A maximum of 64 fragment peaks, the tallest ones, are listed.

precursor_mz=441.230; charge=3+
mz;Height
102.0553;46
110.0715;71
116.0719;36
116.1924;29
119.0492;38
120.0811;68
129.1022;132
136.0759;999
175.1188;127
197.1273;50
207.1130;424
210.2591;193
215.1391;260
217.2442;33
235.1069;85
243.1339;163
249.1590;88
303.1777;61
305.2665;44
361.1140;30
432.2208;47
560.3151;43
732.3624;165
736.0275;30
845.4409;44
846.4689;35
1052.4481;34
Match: AYIEIGDKEGAR (prob. 0.99)
Mods: none
Elemental formula: C57H92N16O20
Calculated mass: 1320.6674 Da
Cleavages seen: 7 of 11
Protein match: Pilus assembly protein FimV (fimV, Q0K8H2)
Protein's organism: Cupriavidus necator
Precursor neutral mass: 1320.668 Da
Order taken from the database: A1-Y2, I3-E4, G6-D7, G10-A11
Ion assignments:
102.0553 immonium E
136.0759 immonium Y
175.1188 y1
207.1130 a2
215.1391 int IE-CO
235.1069 b2
243.1339 int IE
303.1777 y3
432.2208 y4
560.3151 y5
732.3624 y7
845.4409 y8

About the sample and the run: Biological source: Cupriavidus necator H16. Experimental condition: strain: Re2058/pCB113 (derived from H16); material: promoter pull-down eluate from crude protein extract; medium: mineral salts medium with canola oil and urea; treatment: promoter DNA pull-down. The digest was prepared with trypsin. The spectra were recorded on Q Exactive HF. The software merged each recognised isotope cluster into one peak at charge 1.